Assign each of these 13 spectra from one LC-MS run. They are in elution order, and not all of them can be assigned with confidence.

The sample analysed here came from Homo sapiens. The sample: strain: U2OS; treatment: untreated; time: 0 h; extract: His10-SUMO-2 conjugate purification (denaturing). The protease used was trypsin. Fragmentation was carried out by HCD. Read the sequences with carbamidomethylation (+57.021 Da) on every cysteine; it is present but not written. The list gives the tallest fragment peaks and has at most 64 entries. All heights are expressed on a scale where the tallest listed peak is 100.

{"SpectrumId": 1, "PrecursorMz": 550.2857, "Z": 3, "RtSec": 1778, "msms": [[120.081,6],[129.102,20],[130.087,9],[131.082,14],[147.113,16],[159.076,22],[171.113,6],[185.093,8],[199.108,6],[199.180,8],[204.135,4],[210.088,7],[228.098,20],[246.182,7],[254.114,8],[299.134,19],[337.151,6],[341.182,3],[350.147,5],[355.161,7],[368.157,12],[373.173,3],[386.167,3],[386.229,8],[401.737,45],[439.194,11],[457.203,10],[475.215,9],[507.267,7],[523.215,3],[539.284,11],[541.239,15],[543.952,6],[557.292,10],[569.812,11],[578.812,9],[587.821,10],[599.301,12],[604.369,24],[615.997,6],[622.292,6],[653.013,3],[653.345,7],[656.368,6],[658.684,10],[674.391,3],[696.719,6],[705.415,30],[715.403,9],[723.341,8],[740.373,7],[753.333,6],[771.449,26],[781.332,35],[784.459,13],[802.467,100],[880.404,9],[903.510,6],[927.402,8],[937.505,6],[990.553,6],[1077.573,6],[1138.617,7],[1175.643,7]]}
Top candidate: ASSASAPSSTPTGTTVVK, confident
Modifications: none | Elemental formula: C68H117N19O28 | Theoretical neutral mass: 1647.8315 Da | Species: Homo sapiens
Peak identities: 129.102 (y1-H2O) | 130.087 (y1-NH3) | 131.082 (a2) | 147.113 (y1) | 159.076 (b2) | 171.113 (TP-CO internal) | 185.093 (PS internal) | 199.108 (TP internal) | 228.098 (b3-H2O) | 246.182 (y2) | 299.134 (b4-H2O) | 373.173 (PSST internal) | 386.167 (b5-H2O) | 401.737 (y8++) | 457.203 (b6-H2O) | 475.215 (b6) | 539.284 (y11++) | 557.292 (PTGTTV internal) | 578.812 (y12-H2O++) | 587.821 (y12++) | 604.369 (y6) | 705.415 (y7) | 784.459 (y8-H2O) | 802.467 (y8) | 903.510 (y9) | 990.553 (y10) | 1077.573 (y11)

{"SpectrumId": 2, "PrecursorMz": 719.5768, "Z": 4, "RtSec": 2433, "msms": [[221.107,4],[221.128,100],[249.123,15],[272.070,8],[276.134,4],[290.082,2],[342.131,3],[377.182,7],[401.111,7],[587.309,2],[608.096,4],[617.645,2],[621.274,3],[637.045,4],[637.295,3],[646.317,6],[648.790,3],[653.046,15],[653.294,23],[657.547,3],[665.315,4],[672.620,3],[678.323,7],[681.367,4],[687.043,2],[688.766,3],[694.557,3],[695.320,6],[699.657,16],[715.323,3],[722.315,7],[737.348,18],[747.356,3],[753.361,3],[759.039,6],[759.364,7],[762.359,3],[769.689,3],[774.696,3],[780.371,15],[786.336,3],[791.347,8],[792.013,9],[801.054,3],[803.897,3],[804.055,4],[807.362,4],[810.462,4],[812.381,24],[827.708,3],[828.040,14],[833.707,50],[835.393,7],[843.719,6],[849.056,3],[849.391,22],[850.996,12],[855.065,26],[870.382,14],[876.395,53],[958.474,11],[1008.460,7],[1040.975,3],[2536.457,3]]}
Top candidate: TFQCELCSYTCPRRSNLDRHM[Oxidation]K, fairly confident
Modifications: oxidation on M21 | Elemental formula: C117H187N39O38S4 | Theoretical neutral mass: 2874.2782 Da | Species: Homo sapiens
Peak identities: 221.128 (a2) | 249.123 (b2) | 272.070 (CE-H2O internal) | 276.134 (FQ internal) | 290.082 (CE internal) | 377.182 (b3) | 587.309 (y4) | 646.317 (y15+++) | 657.547 (y20++++) | 699.657 (y16+++) | 715.323 (parent-NH3++++) | 737.348 (y17+++) | 780.371 (y18+++) | 833.707 (y19+++) | 876.395 (y20+++)

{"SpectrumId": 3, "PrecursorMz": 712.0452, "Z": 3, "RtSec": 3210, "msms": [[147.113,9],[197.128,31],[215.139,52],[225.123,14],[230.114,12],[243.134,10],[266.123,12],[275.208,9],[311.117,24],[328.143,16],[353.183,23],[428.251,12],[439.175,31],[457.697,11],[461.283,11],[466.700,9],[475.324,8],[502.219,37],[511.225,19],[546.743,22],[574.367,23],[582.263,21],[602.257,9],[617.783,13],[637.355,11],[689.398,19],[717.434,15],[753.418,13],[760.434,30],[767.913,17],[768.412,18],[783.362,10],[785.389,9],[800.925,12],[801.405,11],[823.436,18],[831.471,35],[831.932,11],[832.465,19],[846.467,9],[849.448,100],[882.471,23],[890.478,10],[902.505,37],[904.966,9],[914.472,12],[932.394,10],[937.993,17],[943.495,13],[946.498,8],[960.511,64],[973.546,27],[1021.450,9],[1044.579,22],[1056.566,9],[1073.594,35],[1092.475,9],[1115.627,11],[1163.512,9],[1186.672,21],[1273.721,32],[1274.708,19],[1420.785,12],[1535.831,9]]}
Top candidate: EIQTQNFSLINENQSLKK, confident
Modifications: none | Elemental formula: C92H152N26O32 | Theoretical neutral mass: 2133.1066 Da | Species: Homo sapiens
Peak identities: 147.113 (y1) | 215.139 (a2) | 225.123 (b2-H2O) | 243.134 (b2) | 275.208 (y2) | 353.183 (b3-H2O) | 428.251 (SLIN internal) | 475.324 (y4) | 637.355 (y11++) | 717.434 (y6) | 767.913 (y13++) | 768.412 (y13++ isotope) | 823.436 (y14-NH3++) | 831.932 (y14++) | 846.467 (y7) | 882.471 (y15++) | 937.993 (y16-NH3++) | 943.495 (y8-NH3) | 946.498 (y16++) | 960.511 (y8) | 1056.566 (y9-NH3) | 1073.594 (y9) | 1186.672 (y10) | 1273.721 (y11) | 1420.785 (y12)

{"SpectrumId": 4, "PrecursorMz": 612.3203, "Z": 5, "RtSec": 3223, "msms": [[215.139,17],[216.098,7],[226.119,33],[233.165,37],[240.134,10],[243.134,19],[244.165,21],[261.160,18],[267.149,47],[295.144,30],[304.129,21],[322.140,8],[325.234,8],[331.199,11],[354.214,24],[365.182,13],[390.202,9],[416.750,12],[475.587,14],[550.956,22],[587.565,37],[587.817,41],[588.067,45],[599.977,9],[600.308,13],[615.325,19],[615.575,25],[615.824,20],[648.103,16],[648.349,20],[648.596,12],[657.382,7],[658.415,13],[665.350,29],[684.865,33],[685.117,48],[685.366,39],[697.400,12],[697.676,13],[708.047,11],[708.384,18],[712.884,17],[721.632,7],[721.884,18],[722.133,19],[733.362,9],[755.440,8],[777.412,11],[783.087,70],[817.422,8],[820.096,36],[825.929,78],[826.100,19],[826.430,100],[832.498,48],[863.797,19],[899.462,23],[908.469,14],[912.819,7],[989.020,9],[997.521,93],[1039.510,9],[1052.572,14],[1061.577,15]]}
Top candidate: SSFFIEPQKPVFPETRKPGPSGPSESPK, fairly confident
Modifications: none | Elemental formula: C140H213N35O42 | Theoretical neutral mass: 3056.5607 Da | Species: Homo sapiens
Peak identities: 244.165 (y2) | 304.129 (b3-H2O) | 322.140 (b3) | 331.199 (y3) | 354.214 (PQK internal) | 390.202 (FIE internal) | 475.587 (y14+++) | 550.956 (y16+++) | 599.977 (y17+++) | 600.308 (y17+++ isotope) | 665.350 (y19+++) | 697.400 (PQKPVF internal) | 708.047 (y20+++) | 708.384 (y20+++ isotope) | 712.884 (y14++) | 783.087 (y22+++) | 817.422 (b14++) | 825.929 (y16++) | 826.100 (y23+++) | 826.430 (y16++ isotope) | 863.797 (y24+++) | 899.462 (y17++) | 912.819 (y25+++) | 989.020 (y19-NH3++) | 997.521 (y19++) | 1039.510 (y11) | 1052.572 (y20-H2O++) | 1061.577 (y20++)

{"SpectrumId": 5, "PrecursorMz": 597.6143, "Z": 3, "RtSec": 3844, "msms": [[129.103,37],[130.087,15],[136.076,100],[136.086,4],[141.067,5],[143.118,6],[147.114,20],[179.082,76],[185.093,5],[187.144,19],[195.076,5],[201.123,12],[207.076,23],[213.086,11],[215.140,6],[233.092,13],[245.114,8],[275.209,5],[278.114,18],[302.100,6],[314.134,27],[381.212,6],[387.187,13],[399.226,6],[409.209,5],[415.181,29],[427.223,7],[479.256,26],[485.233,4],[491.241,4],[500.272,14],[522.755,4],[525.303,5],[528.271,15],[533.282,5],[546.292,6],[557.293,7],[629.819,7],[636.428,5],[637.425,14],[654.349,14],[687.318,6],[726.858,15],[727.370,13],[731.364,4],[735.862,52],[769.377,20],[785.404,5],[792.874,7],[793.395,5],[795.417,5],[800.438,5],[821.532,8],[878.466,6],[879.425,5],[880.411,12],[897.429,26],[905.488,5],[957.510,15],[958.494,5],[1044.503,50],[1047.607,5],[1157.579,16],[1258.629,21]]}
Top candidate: [Carbamyl]-YNPDTLFQDESYKK, confident
Modifications: carbamylation on the N-terminus | Elemental formula: C80H115N19O28 | Theoretical neutral mass: 1789.8159 Da | Species: Homo sapiens
Peak identities: 129.103 (y1-H2O) | 130.087 (y1-NH3) | 136.076 (imm(Y)) | 147.114 (y1) | 179.082 (a1) | 185.093 (PD-CO internal) | 187.144 (TL-CO internal) | 207.076 (b1) | 213.086 (PD internal) | 215.140 (TL internal) | 275.209 (y2) | 314.134 (PDT internal) | 427.223 (PDTL internal) | 522.755 (y8++) | 525.303 (y4) | 629.819 (y10++) | 654.349 (y5) | 726.858 (y12-H2O++) | 735.862 (y12++) | 769.377 (y6) | 792.874 (y13++) | 879.425 (y7-H2O) | 880.411 (y7-NH3) | 897.429 (y7) | 1044.503 (y8) | 1157.579 (y9) | 1258.629 (y10)

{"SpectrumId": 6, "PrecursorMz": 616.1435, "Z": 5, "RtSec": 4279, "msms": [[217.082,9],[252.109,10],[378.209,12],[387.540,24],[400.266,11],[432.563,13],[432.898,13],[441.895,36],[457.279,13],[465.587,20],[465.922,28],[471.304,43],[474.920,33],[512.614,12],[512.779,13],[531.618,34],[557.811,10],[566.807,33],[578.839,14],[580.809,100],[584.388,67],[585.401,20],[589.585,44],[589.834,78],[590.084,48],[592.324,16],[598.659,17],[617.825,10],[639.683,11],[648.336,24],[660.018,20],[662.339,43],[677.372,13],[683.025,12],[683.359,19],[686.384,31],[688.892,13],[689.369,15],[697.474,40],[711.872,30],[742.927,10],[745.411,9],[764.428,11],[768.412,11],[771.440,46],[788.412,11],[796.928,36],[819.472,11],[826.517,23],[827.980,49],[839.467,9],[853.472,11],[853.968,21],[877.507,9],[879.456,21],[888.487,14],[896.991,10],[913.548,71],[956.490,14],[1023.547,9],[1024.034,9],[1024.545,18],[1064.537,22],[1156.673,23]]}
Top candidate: HNIGQRIFGHYVLGLSQGSVSEILARPK, confident
Modifications: none | Elemental formula: C138H222N42O38 | Theoretical neutral mass: 3075.6730 Da | Species: Homo sapiens
Peak identities: 217.082 (SE internal) | 252.109 (b2) | 387.540 (b10+++) | 400.266 (y3) | 441.895 (b11+++) | 457.279 (y8++) | 471.304 (y4) | 474.920 (b12+++) | 512.614 (b13+++) | 531.618 (b14+++) | 578.839 (y11++) | 580.809 (b10++) | 584.388 (y5) | 660.018 (b18+++) | 662.339 (b11++) | 677.372 (y13-H2O++) | 686.384 (y13++) | 697.474 (y6) | 711.872 (b12++) | 742.927 (y14++) | 768.412 (b13++) | 771.440 (y15++) | 788.412 (b14-NH3++) | 796.928 (b14++) | 819.472 (b7) | 826.517 (y7) | 827.980 (y16++) | 853.472 (b15++) | 853.968 (b15++ isotope) | 877.507 (y17++) | 896.991 (b16++) | 913.548 (y8) | 1023.547 (b9) | 1024.034 (b19-H2O++) | 1156.673 (y11)

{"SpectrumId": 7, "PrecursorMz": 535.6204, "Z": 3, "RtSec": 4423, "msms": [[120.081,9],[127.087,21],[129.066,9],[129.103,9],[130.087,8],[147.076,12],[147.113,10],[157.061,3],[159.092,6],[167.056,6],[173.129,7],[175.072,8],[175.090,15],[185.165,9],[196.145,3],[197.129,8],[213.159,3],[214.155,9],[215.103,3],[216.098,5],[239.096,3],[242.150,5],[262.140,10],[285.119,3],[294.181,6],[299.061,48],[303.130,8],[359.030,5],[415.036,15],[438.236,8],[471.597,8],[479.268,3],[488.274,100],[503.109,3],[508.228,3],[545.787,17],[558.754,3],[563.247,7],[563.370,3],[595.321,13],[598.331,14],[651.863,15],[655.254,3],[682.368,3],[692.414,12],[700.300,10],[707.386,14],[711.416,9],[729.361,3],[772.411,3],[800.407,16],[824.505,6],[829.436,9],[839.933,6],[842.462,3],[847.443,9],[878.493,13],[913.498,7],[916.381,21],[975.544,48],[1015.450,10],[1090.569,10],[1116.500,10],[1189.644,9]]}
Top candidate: SSQIVDPWERLFK, confident
Modifications: none | Elemental formula: C74H113N19O21 | Theoretical neutral mass: 1603.8358 Da | Species: Homo sapiens
Peak identities: 120.081 (imm(F)) | 129.103 (y1-H2O) | 130.087 (y1-NH3) | 147.076 (a2) | 147.113 (y1) | 157.061 (b2-H2O) | 159.092 (imm(W)) | 175.072 (b2) | 185.165 (IV-CO internal) | 213.159 (IV internal) | 214.155 (QI-CO internal) | 215.103 (VD internal) | 216.098 (SQ internal) | 242.150 (QI internal) | 285.119 (b3-H2O) | 294.181 (y2) | 303.130 (b3) | 479.268 (y7-H2O++) | 488.274 (y7++) | 545.787 (y8++) | 563.370 (y4) | 595.321 (y9++) | 651.863 (y10++) | 682.368 (PWERL internal) | 692.414 (y5) | 707.386 (y11-NH3++) | 829.436 (PWERLF internal) | 878.493 (y6) | 975.544 (y7) | 1090.569 (y8) | 1189.644 (y9)

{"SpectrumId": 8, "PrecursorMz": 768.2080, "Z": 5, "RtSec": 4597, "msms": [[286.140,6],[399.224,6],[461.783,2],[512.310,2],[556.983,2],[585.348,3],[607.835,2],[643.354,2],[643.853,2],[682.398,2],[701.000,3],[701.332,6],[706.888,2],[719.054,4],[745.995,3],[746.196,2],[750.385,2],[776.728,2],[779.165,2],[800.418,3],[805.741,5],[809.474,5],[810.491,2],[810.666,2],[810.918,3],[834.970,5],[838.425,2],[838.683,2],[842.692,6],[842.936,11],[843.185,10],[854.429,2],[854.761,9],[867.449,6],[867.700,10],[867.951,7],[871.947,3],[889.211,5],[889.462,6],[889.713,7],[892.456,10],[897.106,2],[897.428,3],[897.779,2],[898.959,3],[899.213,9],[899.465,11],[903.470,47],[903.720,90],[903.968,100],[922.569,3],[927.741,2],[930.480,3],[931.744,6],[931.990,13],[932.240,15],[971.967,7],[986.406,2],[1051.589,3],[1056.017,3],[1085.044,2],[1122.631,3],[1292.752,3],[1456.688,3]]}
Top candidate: LLGSVQQDLERSLQDASRGDPAHAGLAELGHRLAQK, tentative
Peak identities: 461.783 (y8++) | 556.983 (y16+++) | 682.398 (y13++) | 719.054 (y21+++) | 809.474 (y7) | 834.970 (y16++) | 922.569 (y8) | 1051.589 (y9) | 1085.044 (b20++) | 1122.631 (y10) | 1292.752 (y12)

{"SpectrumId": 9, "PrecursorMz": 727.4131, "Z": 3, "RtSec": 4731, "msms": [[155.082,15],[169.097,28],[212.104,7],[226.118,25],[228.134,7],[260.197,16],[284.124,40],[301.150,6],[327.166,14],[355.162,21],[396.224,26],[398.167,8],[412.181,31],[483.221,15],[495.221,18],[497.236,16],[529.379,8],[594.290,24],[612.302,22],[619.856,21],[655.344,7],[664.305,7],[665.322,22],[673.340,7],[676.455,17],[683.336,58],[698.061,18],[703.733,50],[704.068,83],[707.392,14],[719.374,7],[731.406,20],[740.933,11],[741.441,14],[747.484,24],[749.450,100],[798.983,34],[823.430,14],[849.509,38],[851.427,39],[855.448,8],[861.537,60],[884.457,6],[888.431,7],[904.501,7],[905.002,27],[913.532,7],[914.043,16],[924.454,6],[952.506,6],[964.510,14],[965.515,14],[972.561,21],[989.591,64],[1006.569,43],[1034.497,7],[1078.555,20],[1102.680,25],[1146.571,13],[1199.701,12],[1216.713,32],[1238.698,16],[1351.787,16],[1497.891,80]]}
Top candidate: APGEQTVPALNLQNAFRIIK, confident
Modifications: none | Elemental formula: C98H162N28O28 | Theoretical neutral mass: 2179.2113 Da | Species: Homo sapiens
Peak identities: 155.082 (PG internal) | 169.097 (b2) | 226.118 (b3) | 228.134 (LN internal) | 260.197 (y2) | 284.124 (PGE internal) | 327.166 (a4) | 355.162 (b4) | 396.224 (PALN internal) | 412.181 (PGEQ internal) | 483.221 (b5) | 529.379 (y4) | 612.302 (PGEQTV internal) | 655.344 (a7) | 665.322 (b7-H2O) | 676.455 (y5) | 683.336 (b7) | 703.733 (y19+++) | 704.068 (y19+++ isotope) | 740.933 (y13-NH3++) | 741.441 (y13-NH3++ isotope) | 747.484 (y6) | 749.450 (y13++) | 798.983 (y14++) | 823.430 (a9) | 849.509 (y15++) | 851.427 (b9) | 861.537 (y7) | 913.532 (y16++) | 952.506 (b18-NH3++) | 964.510 (b10) | 965.515 (b10 isotope) | 972.561 (y8-NH3) | 989.591 (y8) | 1006.569 (y18++) | 1078.555 (b11) | 1102.680 (y9) | 1199.701 (y10-NH3) | 1216.713 (y10) | 1497.891 (y13)

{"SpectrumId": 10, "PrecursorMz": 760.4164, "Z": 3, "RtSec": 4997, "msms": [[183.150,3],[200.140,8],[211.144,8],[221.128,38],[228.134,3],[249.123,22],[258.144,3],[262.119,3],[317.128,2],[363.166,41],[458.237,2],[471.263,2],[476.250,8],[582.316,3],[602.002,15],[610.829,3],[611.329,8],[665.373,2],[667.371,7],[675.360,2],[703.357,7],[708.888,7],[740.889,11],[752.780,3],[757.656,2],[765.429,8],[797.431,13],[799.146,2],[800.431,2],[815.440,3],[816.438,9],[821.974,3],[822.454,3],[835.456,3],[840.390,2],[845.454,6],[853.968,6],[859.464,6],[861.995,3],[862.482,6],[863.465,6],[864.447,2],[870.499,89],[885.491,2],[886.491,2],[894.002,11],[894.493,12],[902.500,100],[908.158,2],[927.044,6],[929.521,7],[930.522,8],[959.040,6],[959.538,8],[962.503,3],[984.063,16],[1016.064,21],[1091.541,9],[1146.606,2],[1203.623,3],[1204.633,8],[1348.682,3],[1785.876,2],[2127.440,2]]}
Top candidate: TFNLPLLM[Oxidation]LGGGGYTIRNVAR, fairly confident
Modifications: oxidation on M8 | Elemental formula: C102H167N29O28S | Theoretical neutral mass: 2278.2256 Da | Species: Homo sapiens
Peak identities: 183.150 (LP-CO internal) | 200.140 (NL-CO internal) | 211.144 (LP internal) | 221.128 (a2) | 228.134 (NL internal) | 249.123 (b2) | 262.119 (FN internal) | 363.166 (b3) | 458.237 (b4-H2O) | 471.263 (PLLM[Oxidation] internal) | 476.250 (b4) | 582.316 (y11++) | 610.829 (y12++) | 667.371 (y13++) | 708.888 (y14-CH4SO++) | 740.889 (y14++) | 765.429 (y15-CH4SO++) | 797.431 (y15++) | 821.974 (y16-CH4SO++) | 845.454 (y16-NH3++) | 853.968 (y16++) | 870.499 (y17-CH4SO++) | 902.500 (y17++) | 927.044 (y18-CH4SO++) | 959.040 (y18++) | 959.538 (y18++ isotope) | 984.063 (y19-CH4SO++) | 1016.064 (y19++) | 1146.606 (y11-NH3) | 1203.623 (y12-NH3)

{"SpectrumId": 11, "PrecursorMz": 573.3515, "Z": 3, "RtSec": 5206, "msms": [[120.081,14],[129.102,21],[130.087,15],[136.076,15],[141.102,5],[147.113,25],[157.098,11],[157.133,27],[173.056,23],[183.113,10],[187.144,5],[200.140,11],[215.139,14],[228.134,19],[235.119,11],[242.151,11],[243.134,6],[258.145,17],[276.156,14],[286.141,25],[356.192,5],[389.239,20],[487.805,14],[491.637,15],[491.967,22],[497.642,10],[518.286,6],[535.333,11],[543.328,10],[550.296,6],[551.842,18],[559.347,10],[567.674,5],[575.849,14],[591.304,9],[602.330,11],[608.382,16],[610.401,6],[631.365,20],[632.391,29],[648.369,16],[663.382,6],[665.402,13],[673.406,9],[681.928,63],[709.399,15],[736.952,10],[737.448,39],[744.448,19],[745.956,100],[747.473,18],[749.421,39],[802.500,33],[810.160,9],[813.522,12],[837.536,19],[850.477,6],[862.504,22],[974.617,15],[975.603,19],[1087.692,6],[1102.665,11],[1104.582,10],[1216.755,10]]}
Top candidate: [Carbamyl]-AIQVLRIHLLELEK, confident
Modifications: carbamylation on the N-terminus | Elemental formula: C78H136N22O21 | Theoretical neutral mass: 1717.0250 Da
Peak identities: 129.102 (y1-H2O) | 130.087 (y1-NH3) | 147.113 (y1) | 200.140 (a2) | 215.139 (LE-CO internal) | 228.134 (b2) | 242.151 (IQ internal) | 243.134 (LE internal) | 258.145 (y2-H2O) | 276.156 (y2) | 356.192 (b3) | 389.239 (y3) | 487.805 (b8++) | 497.642 (y12+++) | 518.286 (y4) | 535.333 (b9-H2O++) | 567.674 (parent-NH3+++) | 575.849 (y9++) | 631.365 (y5) | 632.391 (y10++) | 665.402 (b11++) | 673.406 (y11-NH3++) | 681.928 (y11++) | 736.952 (y12-H2O++) | 737.448 (y12-NH3++) | 744.448 (y6) | 745.956 (y12++) | 802.500 (y13++) | 837.536 (b7) | 1087.692 (b9)

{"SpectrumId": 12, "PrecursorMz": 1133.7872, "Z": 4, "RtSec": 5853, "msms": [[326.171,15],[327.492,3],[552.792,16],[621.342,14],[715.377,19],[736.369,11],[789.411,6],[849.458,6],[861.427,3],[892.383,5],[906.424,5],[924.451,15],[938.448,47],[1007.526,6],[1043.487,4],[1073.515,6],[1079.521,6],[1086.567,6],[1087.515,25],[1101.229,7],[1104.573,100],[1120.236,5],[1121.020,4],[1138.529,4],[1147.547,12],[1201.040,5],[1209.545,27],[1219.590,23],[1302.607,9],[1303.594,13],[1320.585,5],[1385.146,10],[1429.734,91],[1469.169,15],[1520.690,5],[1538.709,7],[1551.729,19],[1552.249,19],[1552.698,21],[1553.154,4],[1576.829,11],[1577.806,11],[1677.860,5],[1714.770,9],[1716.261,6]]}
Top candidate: QRNDVFYLQPERSCVPNSPMWYSTFPIDPGTLDTMLTR, tentative
Peak identities: 326.171 (PID internal) | 552.792 (y10++) | 621.342 (y5) | 715.377 (y13++) | 736.369 (y6) | 849.458 (y7) | 906.424 (b7-NH3) | 938.448 (b15-NH3++) | 1007.526 (y9) | 1043.487 (b17-H2O++) | 1086.567 (y10-H2O) | 1087.515 (b18-NH3++) | 1104.573 (y10) | 1147.547 (b9-NH3) | 1219.590 (y11) | 1429.734 (y13) | 1576.829 (y14) | 1677.860 (y15) | 1714.770 (b28++)

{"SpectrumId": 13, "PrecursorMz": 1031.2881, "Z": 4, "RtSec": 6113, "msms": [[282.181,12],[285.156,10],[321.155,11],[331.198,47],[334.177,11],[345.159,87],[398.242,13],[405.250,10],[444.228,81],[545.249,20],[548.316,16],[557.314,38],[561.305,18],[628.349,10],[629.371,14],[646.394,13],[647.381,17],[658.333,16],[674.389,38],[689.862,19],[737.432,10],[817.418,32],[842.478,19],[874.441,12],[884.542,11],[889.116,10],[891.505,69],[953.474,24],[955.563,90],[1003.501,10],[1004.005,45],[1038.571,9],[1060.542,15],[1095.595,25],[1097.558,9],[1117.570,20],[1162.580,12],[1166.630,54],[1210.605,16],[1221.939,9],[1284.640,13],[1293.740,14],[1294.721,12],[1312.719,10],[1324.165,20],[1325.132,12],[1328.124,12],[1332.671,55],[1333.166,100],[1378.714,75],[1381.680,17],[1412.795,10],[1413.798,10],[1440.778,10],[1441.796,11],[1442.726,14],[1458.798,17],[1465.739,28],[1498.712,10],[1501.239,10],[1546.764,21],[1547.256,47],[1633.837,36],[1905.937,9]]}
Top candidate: YLGVQLPLAPATSFPFWNLTGTNPASPDAGFPFVSRTGK, confident
Modifications: none | Elemental formula: C194H285N47O53 | Theoretical neutral mass: 4121.1051 Da | Species: Homo sapiens
Peak identities: 282.181 (PLA internal) | 285.156 (GVQ internal) | 334.177 (b3) | 398.242 (LGVQ internal) | 545.249 (PFWN internal) | 548.316 (y5) | 561.305 (b5) | 629.371 (y6-H2O) | 646.394 (a6) | 647.381 (y6) | 658.333 (PFWNL internal) | 674.389 (b6) | 689.862 (y13++) | 817.418 (y16++) | 874.441 (y17++) | 891.505 (y8) | 953.474 (y19++) | 955.563 (b9) | 1004.005 (y20++) | 1038.571 (y9) | 1060.542 (y21++) | 1095.595 (y10) | 1117.570 (y22++) | 1166.630 (y11) | 1210.605 (y23++) | 1293.740 (b13-H2O) | 1294.721 (b13-NH3) | 1324.165 (y25-NH3++) | 1332.671 (y25++) | 1333.166 (y25++ isotope) | 1378.714 (y13) | 1440.778 (b14-H2O) | 1441.796 (b14-NH3) | 1458.798 (b14) | 1465.739 (y14) | 1633.837 (y16) | 1905.937 (y19)